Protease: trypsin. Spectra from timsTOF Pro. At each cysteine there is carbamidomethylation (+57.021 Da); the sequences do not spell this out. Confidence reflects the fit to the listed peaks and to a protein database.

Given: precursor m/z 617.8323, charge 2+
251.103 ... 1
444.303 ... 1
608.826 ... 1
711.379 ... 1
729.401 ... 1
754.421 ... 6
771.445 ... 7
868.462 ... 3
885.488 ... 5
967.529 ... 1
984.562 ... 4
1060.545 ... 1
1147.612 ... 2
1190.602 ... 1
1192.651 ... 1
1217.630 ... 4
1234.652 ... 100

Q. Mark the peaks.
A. 1234.652 is prec, 771.445 is y6, 754.421 is y6-NH3, 885.488 is y7, 984.562 is y8, 868.462 is y7-NH3, 1147.612 is y9, 444.303 is y3, 967.529 is y8-NH3, 1060.545 is b9, 251.103 is b2, 608.826 is prec-H2O++

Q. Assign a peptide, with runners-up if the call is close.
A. SYVNPTELRR - confident